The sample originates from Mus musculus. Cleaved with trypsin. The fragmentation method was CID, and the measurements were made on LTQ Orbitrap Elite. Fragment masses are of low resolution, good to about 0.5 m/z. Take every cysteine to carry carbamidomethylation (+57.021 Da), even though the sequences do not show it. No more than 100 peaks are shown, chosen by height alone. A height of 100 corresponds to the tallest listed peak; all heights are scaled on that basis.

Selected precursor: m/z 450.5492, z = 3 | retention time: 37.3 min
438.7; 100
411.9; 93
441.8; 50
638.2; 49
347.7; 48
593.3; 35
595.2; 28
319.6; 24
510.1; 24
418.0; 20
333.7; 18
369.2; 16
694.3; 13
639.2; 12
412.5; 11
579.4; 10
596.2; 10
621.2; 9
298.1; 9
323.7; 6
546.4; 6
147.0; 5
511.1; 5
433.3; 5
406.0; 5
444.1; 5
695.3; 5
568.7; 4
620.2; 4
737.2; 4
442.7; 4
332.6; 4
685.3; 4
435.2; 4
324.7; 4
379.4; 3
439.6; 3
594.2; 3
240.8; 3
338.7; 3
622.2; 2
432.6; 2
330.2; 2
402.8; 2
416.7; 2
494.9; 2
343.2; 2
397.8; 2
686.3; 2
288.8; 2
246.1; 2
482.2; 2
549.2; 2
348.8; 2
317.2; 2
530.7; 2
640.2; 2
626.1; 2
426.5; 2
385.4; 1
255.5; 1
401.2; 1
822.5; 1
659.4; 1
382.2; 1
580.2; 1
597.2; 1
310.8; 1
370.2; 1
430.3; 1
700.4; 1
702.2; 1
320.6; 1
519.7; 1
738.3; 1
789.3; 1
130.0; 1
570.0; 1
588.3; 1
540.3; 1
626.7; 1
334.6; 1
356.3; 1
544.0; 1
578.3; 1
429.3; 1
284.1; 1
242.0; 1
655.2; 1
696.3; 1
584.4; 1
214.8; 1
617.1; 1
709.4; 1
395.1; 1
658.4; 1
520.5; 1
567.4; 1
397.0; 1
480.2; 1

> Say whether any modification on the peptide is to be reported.
Yes, namely phosphorylation on S8.

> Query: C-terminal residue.
Lysine (K).

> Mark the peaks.
147.0 (y1 +K), 343.2 (y3 +PV), 510.1 (y4 +S[Phospho]), 638.2 (y5 +Q), 319.6 (y5++), 737.2 (y6 +V), 546.4 (y9++ +KPE), 621.2 (y5-NH3), 433.3 (y8-H3PO4++), 595.2 (b5-H2O), 298.1 (b5-H2O++), 694.3 (b6-H2O), 347.7 (b6-H2O++), 411.9 (b7-H2O++), 593.3 (b10-H2O++), 369.2 (y6++ or b3-H2O), 418.0 (precursor-H3PO4+++), 511.1 (y4 isotope), 596.2 (b5-H2O isotope), 622.2 (y5-NH3 isotope), 639.2 (y5 isotope), 738.3 (y6 isotope)

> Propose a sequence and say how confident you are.
  EEKPEVQS[Phospho]PVK, 99%